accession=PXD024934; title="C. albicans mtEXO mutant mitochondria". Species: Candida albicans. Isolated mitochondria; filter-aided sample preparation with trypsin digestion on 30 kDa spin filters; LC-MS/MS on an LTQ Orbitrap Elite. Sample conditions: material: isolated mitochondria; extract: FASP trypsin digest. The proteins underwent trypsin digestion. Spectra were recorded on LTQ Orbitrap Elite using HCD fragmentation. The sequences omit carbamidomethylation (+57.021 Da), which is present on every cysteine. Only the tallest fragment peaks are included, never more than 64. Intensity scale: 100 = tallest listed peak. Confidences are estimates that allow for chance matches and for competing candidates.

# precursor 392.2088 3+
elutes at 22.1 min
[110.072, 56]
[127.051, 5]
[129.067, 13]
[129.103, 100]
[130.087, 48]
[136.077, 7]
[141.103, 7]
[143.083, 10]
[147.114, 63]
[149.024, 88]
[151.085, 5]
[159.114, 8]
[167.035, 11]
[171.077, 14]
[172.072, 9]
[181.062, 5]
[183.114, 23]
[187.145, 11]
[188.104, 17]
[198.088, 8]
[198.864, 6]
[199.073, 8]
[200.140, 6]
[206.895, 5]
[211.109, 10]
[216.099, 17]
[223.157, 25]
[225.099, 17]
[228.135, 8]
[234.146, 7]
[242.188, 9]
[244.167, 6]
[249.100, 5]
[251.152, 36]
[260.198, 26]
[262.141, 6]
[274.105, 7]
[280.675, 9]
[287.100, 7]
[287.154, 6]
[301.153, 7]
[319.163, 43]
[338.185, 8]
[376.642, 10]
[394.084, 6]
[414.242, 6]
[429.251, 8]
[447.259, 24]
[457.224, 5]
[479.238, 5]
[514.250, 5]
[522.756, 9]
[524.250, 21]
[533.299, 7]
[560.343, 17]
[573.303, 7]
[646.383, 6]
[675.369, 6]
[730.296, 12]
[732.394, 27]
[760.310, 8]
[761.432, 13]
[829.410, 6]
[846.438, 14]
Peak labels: 129.103 -> y1-H2O | 130.087 -> y1-NH3 | 147.114 -> y1 | 200.140 -> a2 | 211.109 -> b2-NH3 | 228.135 -> b2 | 262.141 -> y2 | 280.675 -> y5^2 | 287.100 -> NGD internal | 301.153 -> y3-H2O | 319.163 -> y3 | 338.185 -> y6^2 | 429.251 -> y4-H2O | 447.259 -> y4 | 522.756 -> y10-NH3^2 | 560.343 -> y5 | 675.369 -> y6 | 732.394 -> y7 | 829.410 -> y8-NH3 | 846.438 -> y8
Likeliest peptide: LNTNGDIKGDK (prob. 99%)
Mods: none; Formula: C48H83N15O19; Theoretical neutral mass: 1173.5990 Da; Precursor error: +4.8 ppm; Intensity explained: 42%; Bond coverage: 9 of 10